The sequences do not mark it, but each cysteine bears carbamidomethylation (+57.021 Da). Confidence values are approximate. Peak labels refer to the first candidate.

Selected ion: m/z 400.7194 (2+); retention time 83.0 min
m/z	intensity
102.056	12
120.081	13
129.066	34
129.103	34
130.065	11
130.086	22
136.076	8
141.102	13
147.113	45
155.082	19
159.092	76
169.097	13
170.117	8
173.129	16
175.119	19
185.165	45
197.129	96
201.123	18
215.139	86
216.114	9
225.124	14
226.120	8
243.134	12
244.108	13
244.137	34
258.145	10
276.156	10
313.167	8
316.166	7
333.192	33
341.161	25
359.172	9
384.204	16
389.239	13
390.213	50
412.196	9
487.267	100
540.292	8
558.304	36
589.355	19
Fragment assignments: 102.056 a1, 129.103 y1-H2O, 130.086 y1-NH3, 141.102 internal-AP-CO, 147.113 y1, 155.082 internal-PG, 159.092 immonium W, 169.097 internal-AP, 215.139 a2, 216.114 internal-GW-CO, 225.124 b2-H2O, 226.120 internal-APG, 243.134 b2, 244.108 internal-GW, 244.137 y4²⁺, 316.166 y2-NH3, 333.192 y2, 341.161 internal-PGW, 390.213 y3, 412.196 internal-APGW, 487.267 y4, 558.304 y5
Suggested sequence: EIAPGWK (0.99)
Monoisotopic mass: 799.4228 Da
Error: +1.8 ppm
Protein: ABC transporter, ATP-binding protein YbiT (L490_2851, A0ABR4RD17)
Measured neutral mass: 799.424 Da
Order not shown by the fragments: E1-I2

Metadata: The specimen is from Bordetella bronchiseptica. Experimental condition: material: cells; medium: Stainer-Scholte medium. enzyme=trypsin. Acquired on Q Exactive.